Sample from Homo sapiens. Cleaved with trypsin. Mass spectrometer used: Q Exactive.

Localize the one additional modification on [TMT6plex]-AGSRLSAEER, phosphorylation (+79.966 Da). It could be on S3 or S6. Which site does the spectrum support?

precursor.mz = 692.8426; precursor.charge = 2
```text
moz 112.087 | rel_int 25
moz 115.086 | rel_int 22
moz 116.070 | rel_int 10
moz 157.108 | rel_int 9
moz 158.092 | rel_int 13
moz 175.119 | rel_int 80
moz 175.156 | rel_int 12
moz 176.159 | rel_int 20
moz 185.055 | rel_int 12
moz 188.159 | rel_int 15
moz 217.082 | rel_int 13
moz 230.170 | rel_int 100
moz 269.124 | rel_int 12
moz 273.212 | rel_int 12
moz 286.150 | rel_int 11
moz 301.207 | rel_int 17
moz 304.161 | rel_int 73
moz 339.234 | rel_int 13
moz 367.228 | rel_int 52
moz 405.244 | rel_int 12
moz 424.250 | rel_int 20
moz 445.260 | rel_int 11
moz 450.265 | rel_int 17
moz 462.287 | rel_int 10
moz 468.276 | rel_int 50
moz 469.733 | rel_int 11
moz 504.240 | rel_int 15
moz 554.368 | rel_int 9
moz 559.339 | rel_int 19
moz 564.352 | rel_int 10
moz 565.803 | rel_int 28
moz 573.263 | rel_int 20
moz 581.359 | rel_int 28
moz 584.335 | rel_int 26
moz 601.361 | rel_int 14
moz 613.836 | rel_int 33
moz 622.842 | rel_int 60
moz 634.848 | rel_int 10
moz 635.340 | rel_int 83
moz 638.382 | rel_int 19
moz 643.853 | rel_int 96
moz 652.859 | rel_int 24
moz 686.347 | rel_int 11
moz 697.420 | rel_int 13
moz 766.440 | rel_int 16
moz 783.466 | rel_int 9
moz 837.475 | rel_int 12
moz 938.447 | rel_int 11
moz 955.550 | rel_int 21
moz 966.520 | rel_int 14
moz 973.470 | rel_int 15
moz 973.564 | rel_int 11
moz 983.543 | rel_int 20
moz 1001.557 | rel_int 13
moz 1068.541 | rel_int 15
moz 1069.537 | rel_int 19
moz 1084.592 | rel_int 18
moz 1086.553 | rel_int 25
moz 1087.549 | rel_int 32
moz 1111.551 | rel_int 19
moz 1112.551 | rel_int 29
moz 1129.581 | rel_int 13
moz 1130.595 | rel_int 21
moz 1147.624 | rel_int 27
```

Site assignment: S6 ([TMT6plex]-AGSRLS[Phospho]AEER). S6 fits b3 at 445.260 and b4 at 601.361; the alternative, S3, fails to.

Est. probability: 99%
Peak identities: 175.119 y1, 304.161 y2, 504.240 y4, 301.207 b1, 445.260 b3, 601.361 b4, 157.108 y1-H2O, 158.092 y1-NH3, 286.150 y2-H2O, 573.263 y5-H3PO4, 686.347 y6-H3PO4, 584.335 b4-NH3, 697.420 b5-NH3, 783.466 b6-H3PO4, 983.543 b8-H3PO4, 273.212 a1, 643.853 precursor-H3PO4++, 112.087 immonium R-NH3, 230.170 cleaved tag